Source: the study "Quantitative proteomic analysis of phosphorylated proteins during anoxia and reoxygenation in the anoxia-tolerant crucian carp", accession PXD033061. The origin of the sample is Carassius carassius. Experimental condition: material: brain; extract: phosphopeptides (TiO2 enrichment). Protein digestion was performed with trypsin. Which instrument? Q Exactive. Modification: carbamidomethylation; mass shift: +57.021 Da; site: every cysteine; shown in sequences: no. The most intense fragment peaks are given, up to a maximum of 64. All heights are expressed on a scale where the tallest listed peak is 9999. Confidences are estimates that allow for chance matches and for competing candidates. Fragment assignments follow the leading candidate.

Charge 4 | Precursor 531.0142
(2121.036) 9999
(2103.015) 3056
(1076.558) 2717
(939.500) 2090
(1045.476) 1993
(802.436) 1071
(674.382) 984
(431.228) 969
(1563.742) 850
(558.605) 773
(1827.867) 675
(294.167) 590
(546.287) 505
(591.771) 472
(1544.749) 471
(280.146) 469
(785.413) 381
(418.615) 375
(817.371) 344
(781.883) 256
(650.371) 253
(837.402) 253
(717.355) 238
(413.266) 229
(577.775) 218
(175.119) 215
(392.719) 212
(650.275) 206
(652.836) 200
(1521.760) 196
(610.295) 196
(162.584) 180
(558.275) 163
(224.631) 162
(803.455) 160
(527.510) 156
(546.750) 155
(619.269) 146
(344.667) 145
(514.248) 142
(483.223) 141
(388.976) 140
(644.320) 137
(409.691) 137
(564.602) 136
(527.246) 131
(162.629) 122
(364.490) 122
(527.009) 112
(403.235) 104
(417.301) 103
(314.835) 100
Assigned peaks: 2121.036: prec+, 1076.558: y8+, 939.500: y7+, 1045.476: b8+, 802.436: y6+, 674.382: y5+, 431.228: b3+, 1827.867: y14+, 294.167: b2+, 546.287: y4+, 591.771: b9++, 1544.749: y12-H2O+, 280.146: b4++, 785.413: y6-NH3+, 817.371: b6+, 781.883: y12++, 837.402: y13-NH3++, 717.355: y11++, 175.119: y1+, 392.719: y6-H2O++, 652.836: y10++, 344.667: b5++, 483.223: b11+++, 644.320: y10-NH3++, 403.235: a3+
Peptide matches:
- RHHQEEIDHHQKEIER, 0.99
Chemical formula: C88H137N33O29
Mass error: +0.8 ppm
Cleavages seen: 11 of 15
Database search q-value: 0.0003
Source protein: ATPase inhibitor, mitochondrial (LOC113095770, A0A6P6P837)
Protein positions: 73-88
Order not shown by the fragments: R1-H2, I7-D8, E13-E15